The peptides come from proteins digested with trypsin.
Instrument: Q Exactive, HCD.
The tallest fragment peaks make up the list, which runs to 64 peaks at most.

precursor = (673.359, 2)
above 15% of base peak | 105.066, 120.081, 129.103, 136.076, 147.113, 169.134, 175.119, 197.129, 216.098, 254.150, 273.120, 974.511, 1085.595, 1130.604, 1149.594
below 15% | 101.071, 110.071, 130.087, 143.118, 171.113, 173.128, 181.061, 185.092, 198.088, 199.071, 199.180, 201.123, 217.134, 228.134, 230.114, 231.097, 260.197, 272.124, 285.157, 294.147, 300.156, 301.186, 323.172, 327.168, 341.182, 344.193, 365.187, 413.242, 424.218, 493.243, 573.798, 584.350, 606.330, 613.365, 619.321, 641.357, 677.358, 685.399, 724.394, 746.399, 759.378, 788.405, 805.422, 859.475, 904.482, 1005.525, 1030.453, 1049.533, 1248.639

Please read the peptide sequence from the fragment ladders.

Since the precursor at m/z 673.359 has charge 2+, its neutral mass is 1344.703 Da.

y series read C-terminus first; origin at water plus a proton (19.018):
y1 147.113: +128.095 = K
y2 294.147: +147.034 = M(+15.99)
y3 365.187: +71.040 = A
y4 493.243: +128.056 = Q
y5 606.330: +113.087 = L/I
y6 677.358: +71.028 = A
y7 805.422: +128.064 = Q
y8 904.482: +99.060 = V
y9 1005.525: +101.043 = T
y11 1149.594: +144.069 = a gap that fits G + S (order open)
Taking the last y ion from MH+ leaves 196.12 = a gap that fits P + V (order open)

b series, N-terminal residue first, counted from a proton (1.007):
b2 197.129: +196.122 = a gap that fits P + V (order open)
b3 254.150: +57.021 = G
b4 341.182: +87.032 = S

These steps get as far as (196.122 Da)GSTVQALQAM[Oxidation]K, leaving the gaps open. Leu and Ile weigh the same, so both are written L.

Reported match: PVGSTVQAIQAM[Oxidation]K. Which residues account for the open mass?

196.122 = PV (calculated 196.121)
Whole peptide: calculated 1344.707 Da, measured 1344.703.

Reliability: almost certain, 99%
Peak identities:
- 101.071: imm. Q
- 129.103: y1-H2O
- 130.087: y1-NH3
- 147.113: y1
- 169.134: a2
- 173.128: TV-CO internal
- 197.129: b2
- 201.123: TV internal
- 228.134: VQ internal
- 254.150: b3
- 294.147: y2
- 301.186: y3-CH4SO
- 323.172: b4-H2O
- 341.182: b4
- 365.187: y3
- 424.218: b5-H2O
- 493.243: y4
- 606.330: y5
- 613.365: y6-CH4SO
- 641.357: parent-CH4SO(2+)
- 677.358: y6
- 788.405: y7-NH3
- 805.422: y7
- 904.482: y8
- 1005.525: y9
- 1085.595: y11-CH4SO
- 1149.594: y11
- 1248.639: y12